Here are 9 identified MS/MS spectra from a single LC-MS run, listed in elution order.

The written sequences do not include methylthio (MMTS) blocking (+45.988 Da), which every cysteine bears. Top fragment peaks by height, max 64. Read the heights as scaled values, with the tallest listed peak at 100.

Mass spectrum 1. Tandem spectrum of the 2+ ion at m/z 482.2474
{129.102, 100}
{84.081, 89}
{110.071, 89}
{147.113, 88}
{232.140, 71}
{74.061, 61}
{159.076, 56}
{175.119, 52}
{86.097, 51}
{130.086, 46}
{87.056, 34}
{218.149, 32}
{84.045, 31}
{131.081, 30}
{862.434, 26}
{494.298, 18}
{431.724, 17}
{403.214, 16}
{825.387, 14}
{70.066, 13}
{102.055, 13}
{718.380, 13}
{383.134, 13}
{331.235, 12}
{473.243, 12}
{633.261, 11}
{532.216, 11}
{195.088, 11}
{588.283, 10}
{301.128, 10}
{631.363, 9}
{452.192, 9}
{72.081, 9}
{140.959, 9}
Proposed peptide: TGSSHYLAK
Probability: 99%
Other candidates: -
Chemical formula: C42H66N12O14
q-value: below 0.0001
Precursor neutral mass: 962.480 Da
Assignments:
y1	147.113
y2	218.149
y3	331.235
y4	494.298
y5	631.363
y6	718.380
y7++	403.214
y8	862.434
y8++	431.724
b2	159.076
b6	633.261
y1-H2O	129.102
y1-NH3	130.086
b5-H2O	452.192
a1	74.061
a2	131.081
parent-H2O++	473.243
HY internal	301.128
imm. K-NH3	84.081
imm. L/I	86.097
imm. H	110.071

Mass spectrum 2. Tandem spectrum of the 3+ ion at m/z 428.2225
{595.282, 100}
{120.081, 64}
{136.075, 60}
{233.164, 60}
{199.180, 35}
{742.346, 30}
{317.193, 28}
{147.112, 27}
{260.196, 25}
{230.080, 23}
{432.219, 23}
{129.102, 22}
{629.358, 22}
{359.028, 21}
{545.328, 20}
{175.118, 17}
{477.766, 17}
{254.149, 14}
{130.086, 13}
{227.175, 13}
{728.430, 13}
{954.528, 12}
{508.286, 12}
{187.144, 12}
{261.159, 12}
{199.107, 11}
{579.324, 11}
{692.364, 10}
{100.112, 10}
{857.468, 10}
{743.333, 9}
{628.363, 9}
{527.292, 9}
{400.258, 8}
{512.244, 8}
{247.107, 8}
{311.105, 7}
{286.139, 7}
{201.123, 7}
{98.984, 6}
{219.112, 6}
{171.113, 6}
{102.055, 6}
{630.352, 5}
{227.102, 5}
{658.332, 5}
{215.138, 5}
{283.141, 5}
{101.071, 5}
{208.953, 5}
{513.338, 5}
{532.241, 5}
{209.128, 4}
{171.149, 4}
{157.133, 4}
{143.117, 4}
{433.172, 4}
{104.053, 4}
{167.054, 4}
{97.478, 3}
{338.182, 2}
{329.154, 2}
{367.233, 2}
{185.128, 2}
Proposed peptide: RGDVVMIYSSR
Probability: 90%
Other candidates: -
Chemical formula: C54H91N17O17S
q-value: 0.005
Precursor neutral mass: 1281.646 Da
Assignments:
y1	175.118
y4	512.244
b3	329.154
b5	527.292
b6	658.332
imm. M	104.053
imm. Y	136.075

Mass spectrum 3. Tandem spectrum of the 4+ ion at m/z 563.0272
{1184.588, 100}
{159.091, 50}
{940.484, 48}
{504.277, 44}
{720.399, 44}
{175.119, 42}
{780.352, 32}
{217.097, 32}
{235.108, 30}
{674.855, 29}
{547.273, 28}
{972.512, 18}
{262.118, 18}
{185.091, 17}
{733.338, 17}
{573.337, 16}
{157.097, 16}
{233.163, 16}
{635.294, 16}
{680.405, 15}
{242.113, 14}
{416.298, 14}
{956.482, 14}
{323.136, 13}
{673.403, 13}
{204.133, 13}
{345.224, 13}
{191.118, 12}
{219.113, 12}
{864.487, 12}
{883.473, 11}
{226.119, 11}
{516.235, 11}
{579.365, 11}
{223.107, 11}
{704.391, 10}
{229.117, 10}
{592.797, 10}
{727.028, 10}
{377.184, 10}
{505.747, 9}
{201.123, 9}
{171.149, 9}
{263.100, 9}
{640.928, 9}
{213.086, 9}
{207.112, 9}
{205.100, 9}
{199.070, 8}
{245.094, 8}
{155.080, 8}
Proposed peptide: FNADFIDNKPDYETYIKR
Probability: 90%
Other candidates: -
Chemical formula: C103H149N25O32
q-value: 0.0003
Precursor neutral mass: 2248.080 Da
Assignments:
y1	175.119
y3	416.298
y4	579.365
y5	680.405
y7	972.512
y9	1184.588
y9++	592.797
b2	262.118
b2-NH3	245.094

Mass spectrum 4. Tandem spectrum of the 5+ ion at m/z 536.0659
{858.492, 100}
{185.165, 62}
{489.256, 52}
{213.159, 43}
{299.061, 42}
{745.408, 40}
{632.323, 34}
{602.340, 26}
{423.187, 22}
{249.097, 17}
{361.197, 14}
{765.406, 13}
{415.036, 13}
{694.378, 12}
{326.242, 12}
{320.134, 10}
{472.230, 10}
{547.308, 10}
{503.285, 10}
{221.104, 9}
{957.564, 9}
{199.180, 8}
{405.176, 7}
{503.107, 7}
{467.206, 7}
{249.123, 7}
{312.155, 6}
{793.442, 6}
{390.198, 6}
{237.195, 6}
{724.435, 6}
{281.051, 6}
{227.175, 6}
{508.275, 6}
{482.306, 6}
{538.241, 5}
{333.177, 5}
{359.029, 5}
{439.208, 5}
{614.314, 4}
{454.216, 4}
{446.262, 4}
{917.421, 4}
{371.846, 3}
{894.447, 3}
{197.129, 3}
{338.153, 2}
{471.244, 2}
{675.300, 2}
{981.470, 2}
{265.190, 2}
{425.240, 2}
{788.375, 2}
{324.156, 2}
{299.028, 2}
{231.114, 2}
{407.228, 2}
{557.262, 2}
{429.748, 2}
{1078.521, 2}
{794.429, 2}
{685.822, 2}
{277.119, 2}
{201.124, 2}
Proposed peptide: [Gln->pyro-Glu]-QHAFAHIESHLDKTPSEYIQWR
Probability: 99%
Other candidates: -
Chemical formula: C122H174N34O35
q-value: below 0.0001
Precursor neutral mass: 2675.293 Da
Assignments:
y2	361.197
y3	489.256
y4	602.340
y5	765.406
y6	894.447
y7	981.470
y8	1078.521
b2	249.097
b3	320.134
b4	467.206
b5	538.241
b6	675.300
b6++	338.153
b7	788.375
b8	917.421
y3-H2O	471.244
y3-NH3	472.230
y6-NH3++	439.208
a2	221.104

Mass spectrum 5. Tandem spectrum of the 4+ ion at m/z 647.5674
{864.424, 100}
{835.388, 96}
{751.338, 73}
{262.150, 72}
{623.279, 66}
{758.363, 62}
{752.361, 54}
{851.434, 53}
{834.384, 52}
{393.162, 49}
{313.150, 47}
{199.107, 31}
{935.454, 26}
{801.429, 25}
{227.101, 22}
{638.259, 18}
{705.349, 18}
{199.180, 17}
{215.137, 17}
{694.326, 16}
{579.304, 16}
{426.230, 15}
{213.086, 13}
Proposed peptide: KPEAFSDEMRPVQHALQTMESR
Probability: 90%
Other candidates: -
Chemical formula: C109H175N33O36S2
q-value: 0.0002
Precursor neutral mass: 2586.240 Da
Assignments:
y2	262.150
y5	623.279
y6	751.338
y7	864.424
y8	935.454
b4	426.230
b12++	694.326
b13++	758.363
PE-CO internal	199.107
PE internal	227.101

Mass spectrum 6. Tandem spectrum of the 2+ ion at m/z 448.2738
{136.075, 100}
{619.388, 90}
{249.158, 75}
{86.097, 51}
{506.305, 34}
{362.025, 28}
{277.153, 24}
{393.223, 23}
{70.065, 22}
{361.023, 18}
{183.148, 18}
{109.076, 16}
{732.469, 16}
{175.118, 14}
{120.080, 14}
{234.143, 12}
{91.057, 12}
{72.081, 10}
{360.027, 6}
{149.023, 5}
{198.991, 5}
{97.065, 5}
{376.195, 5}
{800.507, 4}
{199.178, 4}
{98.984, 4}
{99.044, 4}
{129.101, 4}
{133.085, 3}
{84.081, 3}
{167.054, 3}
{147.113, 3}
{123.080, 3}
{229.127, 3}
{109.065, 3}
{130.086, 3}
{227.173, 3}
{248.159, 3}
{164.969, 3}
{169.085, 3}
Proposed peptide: YLLLFAR
Probability: 99%
Other candidates: -
Chemical formula: C45H70N10O9
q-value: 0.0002
Precursor neutral mass: 894.533 Da
Assignments:
y1	175.118
y3	393.223
y4	506.305
y5	619.388
y6	732.469
b2	277.153
y2-NH3	229.127
y3-NH3	376.195
a2	249.158
LL-CO internal	199.178
LL internal	227.173
imm. L/I	86.097
imm. F	120.080
imm. Y	136.075

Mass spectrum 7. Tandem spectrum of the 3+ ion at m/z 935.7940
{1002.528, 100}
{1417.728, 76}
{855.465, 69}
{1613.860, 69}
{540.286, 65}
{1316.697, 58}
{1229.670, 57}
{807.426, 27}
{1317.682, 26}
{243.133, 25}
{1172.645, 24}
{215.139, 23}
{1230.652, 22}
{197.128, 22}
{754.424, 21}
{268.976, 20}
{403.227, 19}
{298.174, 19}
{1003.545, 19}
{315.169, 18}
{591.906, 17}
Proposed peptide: LENDDQINSYPVTSGGLFTTIHVER
Probability: 90%
Other candidates: -
Chemical formula: C122H189N33O43
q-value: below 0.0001
Precursor neutral mass: 2804.360 Da
Assignments:
y3	403.227
y4	540.286
y6	754.424
y7	855.465
y8	1002.528
y10	1172.645
y11	1229.670
y12	1316.697
y13	1417.728
y15	1613.860
y15++	807.426
b2	243.133
a2	215.139
PV internal	197.128
PVT internal	298.174

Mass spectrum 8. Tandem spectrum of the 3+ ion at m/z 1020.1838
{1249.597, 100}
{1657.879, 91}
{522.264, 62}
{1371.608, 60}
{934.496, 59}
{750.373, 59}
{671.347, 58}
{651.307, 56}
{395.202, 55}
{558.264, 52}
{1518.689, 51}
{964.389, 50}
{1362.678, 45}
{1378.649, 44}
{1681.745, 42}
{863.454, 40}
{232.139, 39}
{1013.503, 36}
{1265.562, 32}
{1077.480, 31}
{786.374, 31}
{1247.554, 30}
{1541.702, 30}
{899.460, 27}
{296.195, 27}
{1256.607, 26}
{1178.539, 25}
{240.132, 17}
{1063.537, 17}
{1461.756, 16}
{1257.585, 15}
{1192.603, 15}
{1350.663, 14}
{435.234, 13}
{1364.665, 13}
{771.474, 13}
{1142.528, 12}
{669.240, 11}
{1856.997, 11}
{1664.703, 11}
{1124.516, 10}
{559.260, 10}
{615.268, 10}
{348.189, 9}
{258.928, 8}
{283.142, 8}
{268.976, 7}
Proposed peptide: GSLSDSESYIYAKPVVIGEEALVESPYR
Probability: 90%
Other candidates: -
Chemical formula: C137H212N32O47
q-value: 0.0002
Precursor neutral mass: 3057.530 Da
Assignments:
y3	435.234
y4	522.264
y5	651.307
y6	750.373
y7	863.454
y8	934.496
y9	1063.537
y11	1249.597
y12	1362.678
y13	1461.756
y15	1657.879
y17	1856.997
b3-H2O	240.132
PVV internal	296.195
IYA internal	348.189
Apparently also in the isolation window: EFEREDSAITSIYFDNENLDLYYGR (3+), giving y2 232.139, y3 395.202, y4 558.264, y5 671.347, y6 786.374, y7 899.460, y8 1013.503, b9 1077.480, b11 1265.562, y11 1371.608, b12 1378.649, b13 1541.702, y13 1681.745

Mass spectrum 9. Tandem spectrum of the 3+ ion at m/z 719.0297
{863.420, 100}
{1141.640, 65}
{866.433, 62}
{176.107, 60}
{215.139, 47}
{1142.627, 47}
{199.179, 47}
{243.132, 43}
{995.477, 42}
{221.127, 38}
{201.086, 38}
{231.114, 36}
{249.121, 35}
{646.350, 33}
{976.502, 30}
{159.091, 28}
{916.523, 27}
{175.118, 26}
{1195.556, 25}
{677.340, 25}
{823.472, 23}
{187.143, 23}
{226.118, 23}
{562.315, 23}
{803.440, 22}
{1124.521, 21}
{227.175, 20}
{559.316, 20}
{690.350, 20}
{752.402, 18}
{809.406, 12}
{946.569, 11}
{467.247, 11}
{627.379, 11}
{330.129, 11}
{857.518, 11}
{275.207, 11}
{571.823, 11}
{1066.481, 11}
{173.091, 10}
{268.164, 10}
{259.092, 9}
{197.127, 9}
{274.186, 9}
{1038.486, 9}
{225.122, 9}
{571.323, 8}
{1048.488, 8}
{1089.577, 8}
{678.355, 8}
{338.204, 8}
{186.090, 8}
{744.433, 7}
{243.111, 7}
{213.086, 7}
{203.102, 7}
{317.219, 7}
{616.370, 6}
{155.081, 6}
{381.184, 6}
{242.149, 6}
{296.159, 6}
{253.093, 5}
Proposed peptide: ILSASQDGFM[Oxidation]LIWDSASGLK
Probability: 90%
Other candidates: -
Chemical formula: C96H151N23O31S
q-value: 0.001
Precursor neutral mass: 2154.067 Da
Assignments:
y3	317.219
y6	562.315
y7	677.340
y8	863.420
y9	976.502
y10	1089.577
b2	227.175
b10	1066.481
a2	199.179
a10	1038.486
imm. W	159.091

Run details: This one is from Saccharomyces cerevisiae. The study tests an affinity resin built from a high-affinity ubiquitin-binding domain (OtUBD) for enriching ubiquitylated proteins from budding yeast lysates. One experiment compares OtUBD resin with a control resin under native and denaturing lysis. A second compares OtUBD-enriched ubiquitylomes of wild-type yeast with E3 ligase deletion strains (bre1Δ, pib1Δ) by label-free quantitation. Conditions of this sample: material: whole cell lysate, affinity pulldown eluate; medium: YPD; time: mid-exponential phase. Peptides were produced with trypsin as the protease. Instrument: Q Exactive.